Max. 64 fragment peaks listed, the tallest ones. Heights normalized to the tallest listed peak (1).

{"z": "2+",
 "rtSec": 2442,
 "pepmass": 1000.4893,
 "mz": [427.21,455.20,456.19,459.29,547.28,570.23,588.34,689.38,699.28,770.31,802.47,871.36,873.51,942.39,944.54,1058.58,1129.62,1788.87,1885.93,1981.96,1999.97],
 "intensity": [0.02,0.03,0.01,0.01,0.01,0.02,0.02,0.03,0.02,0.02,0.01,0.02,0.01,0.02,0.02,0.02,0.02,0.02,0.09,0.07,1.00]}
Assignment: NPGWDEATANAALTEALGAK
Probability: 99%
Competing matches: n/a
Monoisotopic mass: 1998.9647 Da
Precursor error: -0.3 ppm
Share of listed intensity explained: 95%
Bonds covered: 14 of 19
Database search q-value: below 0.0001
Source protein: Porphyromonas-type peptidyl-arginine deiminase (CCNA_00211, A0A0H3C5E1)
Precursor neutral mass: 1998.964 Da
Stretches of unproven order: G3-W4, A16-K20
Assigned peaks: y5 (459.29) | y6 (588.34) | y7 (689.38) | y8 (802.47) | y9 (873.51) | y10 (944.54) | y11 (1058.58) | y12 (1129.62) | y18 (1788.87) | y19 (1885.93) | b4 (455.20) | b5 (570.23) | b6 (699.28) | b7 (770.31) | b8 (871.36) | b9 (942.39) | a4 (427.21) | precursor (1999.97) | internal PGWD (456.19)

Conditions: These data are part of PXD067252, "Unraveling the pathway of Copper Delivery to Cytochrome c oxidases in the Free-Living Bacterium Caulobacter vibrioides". Material from Caulobacter vibrioides NA1000 was analysed. Recorded for this sample: strain: NA1000; material: whole cells. The digestion used trypsin. Source instrument: timsTOF Pro.